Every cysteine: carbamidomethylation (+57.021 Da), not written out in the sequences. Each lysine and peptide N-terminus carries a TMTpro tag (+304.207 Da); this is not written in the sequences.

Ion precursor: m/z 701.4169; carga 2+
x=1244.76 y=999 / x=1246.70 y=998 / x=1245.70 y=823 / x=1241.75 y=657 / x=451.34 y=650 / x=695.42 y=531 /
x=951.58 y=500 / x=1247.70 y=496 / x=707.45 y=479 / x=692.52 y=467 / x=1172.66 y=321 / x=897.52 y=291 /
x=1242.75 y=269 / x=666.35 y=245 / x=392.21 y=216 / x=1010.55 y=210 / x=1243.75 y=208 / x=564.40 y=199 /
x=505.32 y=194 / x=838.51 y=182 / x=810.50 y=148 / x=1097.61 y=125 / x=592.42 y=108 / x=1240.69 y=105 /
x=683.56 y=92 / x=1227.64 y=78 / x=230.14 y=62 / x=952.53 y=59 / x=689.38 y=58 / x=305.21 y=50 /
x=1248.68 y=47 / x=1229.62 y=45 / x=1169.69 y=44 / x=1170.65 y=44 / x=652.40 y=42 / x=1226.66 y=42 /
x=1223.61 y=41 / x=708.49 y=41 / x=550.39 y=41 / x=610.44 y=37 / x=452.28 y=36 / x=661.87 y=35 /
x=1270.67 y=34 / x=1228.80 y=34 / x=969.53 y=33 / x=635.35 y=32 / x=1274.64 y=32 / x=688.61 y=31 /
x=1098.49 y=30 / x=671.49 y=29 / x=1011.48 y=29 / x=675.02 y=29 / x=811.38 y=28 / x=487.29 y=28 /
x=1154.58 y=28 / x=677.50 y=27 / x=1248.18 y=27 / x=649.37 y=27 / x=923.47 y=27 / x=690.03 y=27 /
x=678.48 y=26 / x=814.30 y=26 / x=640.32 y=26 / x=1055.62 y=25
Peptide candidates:
- SLSDMLK (prob. 0.99)
PTMs: only the fixed ones; Monoisotopic mass: 1400.8194 Da; Precursor error: -0.1 ppm; Intensity explained: 41%; Bond coverage: 6 of 6; Stretches of unproven order: none
Peaks accounted for: 451.34 (y1) | 695.42 (y3) | 951.58 (b6) | 707.45 (b4) | 692.52 (precursor-H2O++) | 897.52 (y5) | 392.21 (b1) | 1010.55 (y6) | 564.40 (y2 or a3) | 505.32 (b2) | 838.51 (b5) | 810.50 (y4) | 592.42 (b3) | 952.53 (b6 iso1) | 689.38 (b4-H2O) | 708.49 (b4 iso1) | 452.28 (y1 iso1) | 1011.48 (y6 iso1) | 811.38 (y4 iso1) | 487.29 (b2-H2O) | 677.50 (y3-H2O)

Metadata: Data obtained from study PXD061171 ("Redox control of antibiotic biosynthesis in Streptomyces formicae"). Sample: Streptomyces formicae. Recorded for this sample: material: whole-cell biomass; medium: SFM agar; time: 5 days growth. Digestion protease: trypsin. Setup: Orbitrap Eclipse, CID. Low-resolution MS/MS; allow 0.5 m/z on fragment masses.